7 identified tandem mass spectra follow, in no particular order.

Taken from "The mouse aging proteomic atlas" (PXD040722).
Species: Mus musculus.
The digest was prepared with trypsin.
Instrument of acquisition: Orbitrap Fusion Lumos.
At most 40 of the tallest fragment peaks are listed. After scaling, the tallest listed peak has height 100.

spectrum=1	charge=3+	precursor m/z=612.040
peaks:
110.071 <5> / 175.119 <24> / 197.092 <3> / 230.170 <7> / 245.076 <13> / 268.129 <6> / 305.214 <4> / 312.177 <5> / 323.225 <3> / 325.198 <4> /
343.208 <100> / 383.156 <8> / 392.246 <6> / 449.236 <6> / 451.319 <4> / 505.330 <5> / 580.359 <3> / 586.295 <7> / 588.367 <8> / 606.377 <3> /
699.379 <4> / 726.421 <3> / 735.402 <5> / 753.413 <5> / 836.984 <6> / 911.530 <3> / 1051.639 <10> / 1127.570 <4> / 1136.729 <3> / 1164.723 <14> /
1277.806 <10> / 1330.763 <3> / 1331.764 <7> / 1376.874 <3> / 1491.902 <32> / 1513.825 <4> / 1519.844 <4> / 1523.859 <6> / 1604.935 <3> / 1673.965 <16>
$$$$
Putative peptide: (tmtpro)-GK(tmtpro)EGAIIVDPAR (prob. 99%)
Modified residues: a TMTpro tag on the N-terminus and a TMTpro tag on K2
Formula: C69[13C]14H142N18[15N]4O23
Theoretical neutral mass: 1833.0969 Da
Taxon: Mus musculus
Order not shown by the fragments: G1-E3, G4-A5, P10-A11
Annotated peaks: 175.119: y1+ +R; 343.208: y3+ +PA; 911.530: y9+; 1051.639: b5+; 1164.723: b6+ +I; 1277.806: b7+ +I; 1376.874: b8+ +V; 1491.902: b9+ +D; 325.198: y3-H2O+; 1136.729: a6+; 305.214: intact tag

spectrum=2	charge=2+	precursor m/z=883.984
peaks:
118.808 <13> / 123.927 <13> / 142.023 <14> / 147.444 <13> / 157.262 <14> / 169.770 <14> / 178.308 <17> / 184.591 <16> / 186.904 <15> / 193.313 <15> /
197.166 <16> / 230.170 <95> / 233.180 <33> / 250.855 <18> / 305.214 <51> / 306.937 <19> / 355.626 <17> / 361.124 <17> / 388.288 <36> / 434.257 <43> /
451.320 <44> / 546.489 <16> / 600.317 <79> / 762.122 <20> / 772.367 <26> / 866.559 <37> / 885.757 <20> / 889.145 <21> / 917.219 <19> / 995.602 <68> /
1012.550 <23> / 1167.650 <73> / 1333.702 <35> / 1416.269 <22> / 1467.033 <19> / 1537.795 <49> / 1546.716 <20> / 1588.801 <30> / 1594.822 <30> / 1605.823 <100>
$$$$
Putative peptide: [+304.2071]-EK[+304.2071]EGDC[+45.9877]K[+304.2071] (prob. 90%)
Taxon: Mus musculus
Annotated peaks: 451.320: y1+ +K[+304.2071]; 600.317: y2+ +C[+45.9877]; 772.367: y4+ +GD; 1333.702: y6+ +K[+304.2071]E; 434.257: b1+ +[+304.2071]-E; 866.559: b2+ +K[+304.2071]; 995.602: b3+ +E; 1167.650: b5+ +GD; 305.214: intact tag

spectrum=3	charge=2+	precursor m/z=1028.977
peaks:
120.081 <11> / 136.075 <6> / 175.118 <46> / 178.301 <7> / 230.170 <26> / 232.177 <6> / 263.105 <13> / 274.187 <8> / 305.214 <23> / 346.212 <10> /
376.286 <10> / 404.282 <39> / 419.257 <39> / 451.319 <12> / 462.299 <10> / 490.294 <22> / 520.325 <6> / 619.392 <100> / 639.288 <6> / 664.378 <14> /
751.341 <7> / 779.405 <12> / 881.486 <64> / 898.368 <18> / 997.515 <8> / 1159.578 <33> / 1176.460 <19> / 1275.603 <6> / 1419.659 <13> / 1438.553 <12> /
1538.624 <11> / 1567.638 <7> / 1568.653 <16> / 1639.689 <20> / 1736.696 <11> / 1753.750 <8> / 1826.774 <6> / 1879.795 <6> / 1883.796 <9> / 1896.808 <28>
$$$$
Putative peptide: [+304.2071]-NAC[+45.9877]GSDYDFDVFVVR (prob. 90%)
Taxon: Mus musculus
Annotated peaks: 175.118: y1+ +R; 274.187: y2+ +V; 520.325: y4+ +FV; 619.392: y5+ +V; 881.486: y7+ +FD; 1159.578: y9+ +YD; 1567.638: y13+; 419.257: b1+ +[+304.2071]-N; 490.294: b2+ +A; 639.288: b3+ +C[+45.9877]; 898.368: b6+ +GSD; 1176.460: b8+ +YD; 1438.553: b10+ +FD; 462.299: a2+; 346.212: int(VFV); 120.081: imm. F; 136.075: imm. Y; 305.214: intact tag

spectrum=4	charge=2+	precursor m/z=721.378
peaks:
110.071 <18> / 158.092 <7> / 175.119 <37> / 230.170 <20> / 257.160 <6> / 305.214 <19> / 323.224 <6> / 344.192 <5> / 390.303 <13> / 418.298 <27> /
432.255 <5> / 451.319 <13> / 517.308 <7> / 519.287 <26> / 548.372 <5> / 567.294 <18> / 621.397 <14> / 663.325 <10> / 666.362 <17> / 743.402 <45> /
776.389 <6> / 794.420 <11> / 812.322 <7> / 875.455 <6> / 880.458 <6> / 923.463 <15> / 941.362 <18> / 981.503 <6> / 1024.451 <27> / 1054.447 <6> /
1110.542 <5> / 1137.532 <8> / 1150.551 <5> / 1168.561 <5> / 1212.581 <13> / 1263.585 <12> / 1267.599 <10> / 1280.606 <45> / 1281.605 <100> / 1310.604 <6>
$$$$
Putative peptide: [+304.2071]-LC[+45.9877]VQESASVR (prob. 90%)
Taxon: Mus musculus
Annotated peaks: 175.119: y1+ +R; 432.255: y4+ +ASV; 519.287: y5+ +S; 776.389: y7+ +QE; 875.455: y8+ +V; 1024.451: y9+ +C[+45.9877]; 418.298: b1+ +[+304.2071]-L; 567.294: b2+ +C[+45.9877]; 666.362: b3+ +V; 794.420: b4+ +Q; 923.463: b5+ +E; 1168.561: b8+ +SAS; 158.092: y1-NH3+; 257.160: y2-NH3+; 344.192: y3-NH3+; 1150.551: b8-H2O+; 390.303: a1+; 305.214: intact tag

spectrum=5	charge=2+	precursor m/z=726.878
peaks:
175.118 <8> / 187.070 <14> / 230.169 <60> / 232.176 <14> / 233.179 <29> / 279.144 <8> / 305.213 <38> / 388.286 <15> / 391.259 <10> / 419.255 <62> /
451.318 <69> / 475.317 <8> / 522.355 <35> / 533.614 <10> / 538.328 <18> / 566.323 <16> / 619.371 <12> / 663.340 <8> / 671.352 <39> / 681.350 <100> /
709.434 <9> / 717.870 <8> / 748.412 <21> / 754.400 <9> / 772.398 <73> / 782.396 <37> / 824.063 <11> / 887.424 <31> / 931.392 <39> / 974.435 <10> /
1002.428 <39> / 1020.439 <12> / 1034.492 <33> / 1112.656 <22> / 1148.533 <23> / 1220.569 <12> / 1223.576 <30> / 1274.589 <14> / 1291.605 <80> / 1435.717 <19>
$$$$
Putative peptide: [+304.2071]-NFDTC[+45.9877]AK[+304.2071] (prob. 90%)
Annotated peaks: 451.318: y1+ +K[+304.2071]; 522.355: y2+ +A; 671.352: y3+ +C[+45.9877]; 772.398: y4+ +T; 887.424: y5+ +D; 1034.492: y6+ +F; 419.255: b1+ +[+304.2071]-N; 566.323: b2+ +F; 681.350: b3+ +D; 782.396: b4+ +T; 931.392: b5+ +C[+45.9877]; 1002.428: b6+ +A; 663.340: b3-H2O+; 391.259: a1+; 538.328: a2+; 754.400: a4+; 974.435: a6+; 717.870: precursor-H2O++; 305.213: intact tag

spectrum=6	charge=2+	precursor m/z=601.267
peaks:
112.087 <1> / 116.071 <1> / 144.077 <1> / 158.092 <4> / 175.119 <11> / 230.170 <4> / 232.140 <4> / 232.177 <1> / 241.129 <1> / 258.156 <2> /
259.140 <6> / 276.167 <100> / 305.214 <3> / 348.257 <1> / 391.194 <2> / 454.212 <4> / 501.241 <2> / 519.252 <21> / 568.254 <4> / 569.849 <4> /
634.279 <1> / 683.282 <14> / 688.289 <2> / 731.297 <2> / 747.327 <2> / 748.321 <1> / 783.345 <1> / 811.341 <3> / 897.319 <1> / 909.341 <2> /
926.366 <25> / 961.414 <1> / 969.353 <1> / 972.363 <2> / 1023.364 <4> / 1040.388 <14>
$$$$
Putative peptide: [+304.2071]-C[+45.9877]NDQDTR (prob. 90%)
Taxon: Mus musculus
Annotated peaks: 175.119: y1+ +R; 276.167: y2+ +T; 391.194: y3+ +D; 519.252: y4+ +Q; 634.279: y5+ +D; 748.321: y6+ +N; 454.212: b1+ +[+304.2071]-C[+45.9877]; 568.254: b2+ +N; 683.282: b3+ +D; 811.341: b4+ +Q; 926.366: b5+ +D; 158.092: y1-NH3+; 258.156: y2-H2O+; 259.140: y2-NH3+; 501.241: y4-H2O+; 731.297: y6-NH3+; 909.341: b5-NH3+; 783.345: a4+; 112.087: imm. R-NH3; 305.214: intact tag

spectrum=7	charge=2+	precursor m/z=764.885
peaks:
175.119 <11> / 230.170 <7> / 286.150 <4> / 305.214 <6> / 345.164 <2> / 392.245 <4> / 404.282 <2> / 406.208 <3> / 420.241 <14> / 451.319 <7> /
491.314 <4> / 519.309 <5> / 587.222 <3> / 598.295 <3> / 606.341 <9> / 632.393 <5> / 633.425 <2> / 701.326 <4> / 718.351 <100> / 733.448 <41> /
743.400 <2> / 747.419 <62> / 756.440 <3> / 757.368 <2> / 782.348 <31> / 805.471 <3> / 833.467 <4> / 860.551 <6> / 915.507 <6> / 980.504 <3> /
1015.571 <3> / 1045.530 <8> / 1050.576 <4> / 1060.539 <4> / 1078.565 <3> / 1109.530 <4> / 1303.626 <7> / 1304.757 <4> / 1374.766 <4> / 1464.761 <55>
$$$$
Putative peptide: (tmtpro)-DVLDPAYM(ox)ER (prob. 99%)
Modified residues: a TMTpro tag on the N-terminus and oxidation on M8
Formula: C60[13C]7H106N14[15N]2O22S
Theoretical neutral mass: 1527.7564 Da
Taxon: Mus musculus
Order not shown by the fragments: P5-A6, M8-E9
Annotated peaks: 175.119: y1+ +R; 782.348: y6+; 1109.530: y9+ +VLD; 420.241: b1+ +(tmtpro)-D; 519.309: b2+ +V; 632.393: b3+ +L; 747.419: b4+ +D; 915.507: b6+ +PA; 1078.565: b7+ +Y; 286.150: y2-H2O+; 718.351: y6-CH4SO+; 1045.530: y9-CH4SO+; 392.245: a1+; 491.314: a2+; 1050.576: a7+; 305.214: intact tag